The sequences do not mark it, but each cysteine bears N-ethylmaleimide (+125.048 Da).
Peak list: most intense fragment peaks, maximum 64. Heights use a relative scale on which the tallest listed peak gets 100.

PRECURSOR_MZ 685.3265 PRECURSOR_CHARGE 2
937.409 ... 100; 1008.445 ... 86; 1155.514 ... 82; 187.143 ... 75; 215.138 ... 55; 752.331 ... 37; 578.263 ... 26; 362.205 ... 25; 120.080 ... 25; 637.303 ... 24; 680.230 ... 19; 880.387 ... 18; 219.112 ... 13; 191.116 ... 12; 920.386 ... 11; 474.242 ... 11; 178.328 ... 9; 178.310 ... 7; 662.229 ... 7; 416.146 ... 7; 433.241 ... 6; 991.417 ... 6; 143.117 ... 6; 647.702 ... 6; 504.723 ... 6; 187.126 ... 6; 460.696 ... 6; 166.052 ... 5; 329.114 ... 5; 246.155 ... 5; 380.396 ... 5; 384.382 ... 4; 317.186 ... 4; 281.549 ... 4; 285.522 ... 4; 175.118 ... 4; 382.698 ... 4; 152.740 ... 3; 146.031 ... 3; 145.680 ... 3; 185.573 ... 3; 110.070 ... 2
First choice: TLFAGQDYNNAR
Certainty: confident
Calculated monoisotopic mass: 1368.6422 Da; Precursor mass error: -2.8 ppm; Share of listed intensity explained: 84%; Bonds covered: 9 of 11; Measured neutral mass: 1368.638 Da
Peak annotations:
937.409 ... 100 = y8; 1008.445 ... 86 = y9; 1155.514 ... 82 = y10; 187.143 ... 75 = a2; 215.138 ... 55 = b2; 752.331 ... 37 = y6; 578.263 ... 26 = y10(2+); 362.205 ... 25 = b3; 120.080 ... 25 = Imm-F; 637.303 ... 24 = y5; 680.230 ... 19 = ?; 880.387 ... 18 = y7; 219.112 ... 13 = internal-FA; 191.116 ... 12 = internal-FA-CO; 920.386 ... 11 = y8-NH3; 474.242 ... 11 = y4; 178.328 ... 9 = ?; 178.310 ... 7 = ?; 662.229 ... 7 = ?; 416.146 ... 7 = ?; 433.241 ... 6 = b4; 991.417 ... 6 = y9-NH3; 143.117 ... 6 = ?; 647.702 ... 6 = ?; 504.723 ... 6 = y9(2+); 187.126 ... 6 = ?; 460.696 ... 6 = y8-NH3(2+); 166.052 ... 5 = ?; 329.114 ... 5 = ?; 246.155 ... 5 = y2; 380.396 ... 5 = ?; 384.382 ... 4 = ?; 317.186 ... 4 = ?; 281.549 ... 4 = ?; 285.522 ... 4 = ?; 175.118 ... 4 = y1; 382.698 ... 4 = ?; 152.740 ... 3 = ?; 146.031 ... 3 = ?; 145.680 ... 3 = ?; 185.573 ... 3 = ?; 110.070 ... 2 = ?

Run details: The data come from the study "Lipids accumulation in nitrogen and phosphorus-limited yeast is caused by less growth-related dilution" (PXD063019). The study covers Yarrowia lipolytica and Rhodotorula toruloides. Recorded for this sample: strain: IFO0880; material: cells; method: label-free data-dependent acquisition, Orbitrap Fusion Lumos. Proteolysis: trypsin. Fragmentation | HCD.